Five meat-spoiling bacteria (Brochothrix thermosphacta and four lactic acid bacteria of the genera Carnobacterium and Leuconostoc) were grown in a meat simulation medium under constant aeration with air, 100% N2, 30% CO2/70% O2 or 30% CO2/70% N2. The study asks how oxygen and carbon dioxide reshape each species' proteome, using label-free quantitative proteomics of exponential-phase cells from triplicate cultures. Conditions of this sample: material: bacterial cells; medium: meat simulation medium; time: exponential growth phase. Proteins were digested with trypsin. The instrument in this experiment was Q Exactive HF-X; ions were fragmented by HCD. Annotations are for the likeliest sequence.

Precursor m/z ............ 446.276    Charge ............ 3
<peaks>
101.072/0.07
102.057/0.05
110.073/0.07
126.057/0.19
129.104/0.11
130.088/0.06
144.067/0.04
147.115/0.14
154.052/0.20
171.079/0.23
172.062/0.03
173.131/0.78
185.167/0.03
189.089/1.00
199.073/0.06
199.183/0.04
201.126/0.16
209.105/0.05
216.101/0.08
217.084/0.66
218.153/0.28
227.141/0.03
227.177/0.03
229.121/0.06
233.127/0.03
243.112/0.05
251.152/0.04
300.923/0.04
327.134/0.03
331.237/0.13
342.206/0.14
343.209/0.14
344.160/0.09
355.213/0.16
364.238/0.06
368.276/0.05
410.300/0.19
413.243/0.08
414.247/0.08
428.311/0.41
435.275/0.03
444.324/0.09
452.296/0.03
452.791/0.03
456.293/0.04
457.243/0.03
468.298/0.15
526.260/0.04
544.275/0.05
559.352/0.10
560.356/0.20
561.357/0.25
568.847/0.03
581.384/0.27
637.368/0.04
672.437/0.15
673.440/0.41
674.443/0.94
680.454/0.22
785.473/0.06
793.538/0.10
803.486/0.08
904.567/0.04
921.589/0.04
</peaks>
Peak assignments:
147.115	y1
218.153	y2
355.213	y3
468.298	y4
581.384	y5
680.454	y6
793.538	y7
568.847	y10 2+
201.126	b2
544.275	b5
129.104	y1-H2O
130.088	y1-NH3
904.567	y8-NH3
452.791	y8-NH3 2+
173.131	a2
344.160	int(TNQ)
364.238	int(ILH)
435.275	int(ILHA)
457.243	int(LTNQ)
101.072	imm(Q)
110.073	imm(H)
Top hit: SLTNQLVILHAK
Chance of being right: 99%
Modifications: none
Backbone bonds with an ion: 8 of 11
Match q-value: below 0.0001
Order taken from the database: S1-L2, T3-Q5
Likely also present: SELDILAK (2+, m/z 444.76): b2 217.084, y3 331.237, y4 444.324, y5 559.352, y6 672.437